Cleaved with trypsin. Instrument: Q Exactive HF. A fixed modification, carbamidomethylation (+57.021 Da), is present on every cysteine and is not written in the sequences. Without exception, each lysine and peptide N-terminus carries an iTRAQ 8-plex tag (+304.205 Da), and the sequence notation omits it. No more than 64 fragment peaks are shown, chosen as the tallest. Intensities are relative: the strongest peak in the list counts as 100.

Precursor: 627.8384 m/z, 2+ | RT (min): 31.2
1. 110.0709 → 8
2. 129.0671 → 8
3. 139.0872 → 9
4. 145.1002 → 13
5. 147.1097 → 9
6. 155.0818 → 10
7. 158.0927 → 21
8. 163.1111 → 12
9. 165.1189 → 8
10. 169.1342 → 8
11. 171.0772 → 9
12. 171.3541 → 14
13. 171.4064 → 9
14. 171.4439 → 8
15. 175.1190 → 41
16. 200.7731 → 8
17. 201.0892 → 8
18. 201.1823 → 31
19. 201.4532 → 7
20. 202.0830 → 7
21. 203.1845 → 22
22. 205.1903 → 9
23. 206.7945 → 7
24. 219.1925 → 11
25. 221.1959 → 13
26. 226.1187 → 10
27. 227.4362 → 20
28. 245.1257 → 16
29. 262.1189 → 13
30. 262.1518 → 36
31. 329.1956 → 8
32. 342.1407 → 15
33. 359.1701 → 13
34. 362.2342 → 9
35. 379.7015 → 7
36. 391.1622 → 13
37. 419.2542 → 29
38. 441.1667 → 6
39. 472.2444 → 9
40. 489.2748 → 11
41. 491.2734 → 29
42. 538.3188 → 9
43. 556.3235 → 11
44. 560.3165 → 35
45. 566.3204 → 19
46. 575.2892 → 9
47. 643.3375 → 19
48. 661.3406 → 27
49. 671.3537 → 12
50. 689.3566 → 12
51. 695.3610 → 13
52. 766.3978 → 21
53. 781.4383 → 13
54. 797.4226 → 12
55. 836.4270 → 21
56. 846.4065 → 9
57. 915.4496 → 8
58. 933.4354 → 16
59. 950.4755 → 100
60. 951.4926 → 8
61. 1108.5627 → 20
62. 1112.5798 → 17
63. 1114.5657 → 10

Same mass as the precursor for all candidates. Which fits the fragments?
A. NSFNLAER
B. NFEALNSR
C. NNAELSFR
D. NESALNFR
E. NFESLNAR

Best fit: B

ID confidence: very high
Annotated peaks: 158.0927 is y1-NH3, 175.1190 is y1, 245.1257 is y2-NH3, 262.1518 is y2, 359.1701 is y3-NH3, 419.2542 is b1, 472.2444 is y4-NH3, 489.2748 is y4, 538.3188 is a2, 560.3165 is y5, 566.3204 is b2, 671.3537 is y6-H2O, 689.3566 is y6, 695.3610 is b3, 766.3978 is b4, 836.4270 is y7